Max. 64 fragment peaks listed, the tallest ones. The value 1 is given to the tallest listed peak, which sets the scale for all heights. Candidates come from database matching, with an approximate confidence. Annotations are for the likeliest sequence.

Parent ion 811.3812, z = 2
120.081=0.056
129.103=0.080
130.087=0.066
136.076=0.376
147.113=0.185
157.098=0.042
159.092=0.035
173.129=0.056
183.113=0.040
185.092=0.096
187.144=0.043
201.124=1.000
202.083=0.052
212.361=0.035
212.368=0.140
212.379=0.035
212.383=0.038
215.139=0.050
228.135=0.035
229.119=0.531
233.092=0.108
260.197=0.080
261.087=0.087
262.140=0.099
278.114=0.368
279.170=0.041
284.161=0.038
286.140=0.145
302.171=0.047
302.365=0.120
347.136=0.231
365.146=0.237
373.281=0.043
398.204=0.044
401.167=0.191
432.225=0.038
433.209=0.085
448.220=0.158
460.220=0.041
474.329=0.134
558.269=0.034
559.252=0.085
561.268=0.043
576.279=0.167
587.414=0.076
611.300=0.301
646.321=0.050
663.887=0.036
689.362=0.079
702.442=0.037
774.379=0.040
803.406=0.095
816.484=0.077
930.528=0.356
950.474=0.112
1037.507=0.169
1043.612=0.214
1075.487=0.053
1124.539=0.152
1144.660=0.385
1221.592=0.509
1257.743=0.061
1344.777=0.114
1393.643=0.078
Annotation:
147.113 → y(1)
262.140 → y(2)
448.220 → y(3)
576.279 → y(4)
689.362 → y(5)
803.406 → y(6)
950.474 → y(7)
1037.507 → y(8)
1124.539 → y(9)
1221.592 → y(10)
611.300 → y(10)^2+
1393.643 → y(12)
229.119 → b(2)
286.140 → b(3)
401.167 → b(4)
129.103 → y(1)-H2O
130.087 → y(1)-NH3
558.269 → y(4)-H2O
559.252 → y(4)-NH3
201.124 → a(2)
157.098 → internal PS-CO
185.092 → internal PS
228.135 → internal NI
646.321 → internal PSSFNI
120.081 → Imm-F
159.092 → Imm-W
Proposed sequence: DLGDPSSFNIQWDK - 99%
Chemical formula: C72H104N18O25; Calculated mass: 1620.7420 Da; Mass error: +3.6 ppm; Bond coverage: 12 of 13; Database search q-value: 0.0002; Termini: one end was not made by the enzyme; Order not shown by the fragments: D1-L2

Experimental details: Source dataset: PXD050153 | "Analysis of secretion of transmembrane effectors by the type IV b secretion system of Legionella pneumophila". Sample from Legionella pneumophila. Peptides were produced with trypsin as the protease. The fragmentation method was HCD, and the measurements were made on Q Exactive.